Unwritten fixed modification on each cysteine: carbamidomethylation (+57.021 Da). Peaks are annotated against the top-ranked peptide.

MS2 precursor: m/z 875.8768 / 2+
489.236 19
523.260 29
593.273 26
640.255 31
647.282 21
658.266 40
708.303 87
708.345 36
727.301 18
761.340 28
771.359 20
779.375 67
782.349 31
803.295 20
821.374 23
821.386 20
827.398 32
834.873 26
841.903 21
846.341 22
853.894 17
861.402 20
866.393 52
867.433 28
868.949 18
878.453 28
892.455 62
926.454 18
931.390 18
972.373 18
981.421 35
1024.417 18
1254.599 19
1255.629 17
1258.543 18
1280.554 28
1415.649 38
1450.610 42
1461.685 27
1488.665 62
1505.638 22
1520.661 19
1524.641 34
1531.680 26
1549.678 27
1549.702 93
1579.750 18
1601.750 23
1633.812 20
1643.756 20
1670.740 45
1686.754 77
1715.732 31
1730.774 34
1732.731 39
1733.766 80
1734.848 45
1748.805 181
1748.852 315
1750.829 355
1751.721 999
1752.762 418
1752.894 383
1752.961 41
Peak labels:
523.260: y5
708.345: y7 +GQ
779.375: y8 +A
892.455: y9 +L
1254.599: y13
1488.665: y15 +M(+15.99)S
972.373: b9
Likeliest peptide: M(+15.99)DM(+15.99)STGGFLAGQMGSTK [fairly high]
Mods: oxidation on M1 and oxidation on M3
Precursor error: +1.1 ppm
Cleavages seen: 6 of 16
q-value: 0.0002

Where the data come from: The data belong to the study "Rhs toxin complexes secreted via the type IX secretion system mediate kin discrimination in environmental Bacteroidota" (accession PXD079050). The material is from Chryseobacterium nematophagum. The sample: material: culture supernatant (secreted proteins); time: overnight culture; extract: TCA precipitation. Protein cleavage by trypsin. Instrument used: timsTOF HT.